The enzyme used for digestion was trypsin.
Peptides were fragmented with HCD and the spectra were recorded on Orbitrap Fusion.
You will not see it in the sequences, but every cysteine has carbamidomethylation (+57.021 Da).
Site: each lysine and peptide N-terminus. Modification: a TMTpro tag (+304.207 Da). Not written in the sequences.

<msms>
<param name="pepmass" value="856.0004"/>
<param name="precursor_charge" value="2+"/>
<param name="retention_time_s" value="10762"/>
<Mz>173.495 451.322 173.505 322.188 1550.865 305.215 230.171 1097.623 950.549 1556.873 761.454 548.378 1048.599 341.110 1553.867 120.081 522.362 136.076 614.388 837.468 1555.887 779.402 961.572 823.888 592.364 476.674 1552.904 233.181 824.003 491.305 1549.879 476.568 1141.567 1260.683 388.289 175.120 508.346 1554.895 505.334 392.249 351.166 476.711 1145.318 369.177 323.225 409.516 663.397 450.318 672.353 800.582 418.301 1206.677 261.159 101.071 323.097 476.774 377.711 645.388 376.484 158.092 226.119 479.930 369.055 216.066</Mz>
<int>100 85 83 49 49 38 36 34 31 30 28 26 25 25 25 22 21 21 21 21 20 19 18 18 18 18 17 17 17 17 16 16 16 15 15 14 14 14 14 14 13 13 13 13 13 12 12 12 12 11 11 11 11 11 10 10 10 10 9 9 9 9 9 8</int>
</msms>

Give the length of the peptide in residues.
It has 10 residues.

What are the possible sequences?
SLSASSLFYK [secure]

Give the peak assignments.
451.322  y1
614.388  y2
761.454  y3
961.572  y5
1048.599  y6
1206.677  y8
392.249  b1
505.334  b2
592.364  b3
663.397  b4
837.468  b6
950.549  b7
1097.623  b8
1260.683  b9
645.388  b4-H2O
120.081  imm. F
136.076  imm. Y
305.215  cleaved tag

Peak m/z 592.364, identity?
The ion at m/z 592.364 is b3, corresponding to the first 3 residues (SLS), charge 1+.

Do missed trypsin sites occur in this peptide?
None were missed.

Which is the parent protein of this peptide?
Mannosyl-oligosaccharide glucosidase (Mogs, Q80UM7), residues 727 to 736.

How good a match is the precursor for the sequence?
Computed m/z 855.9997, giving +0.8 ppm error.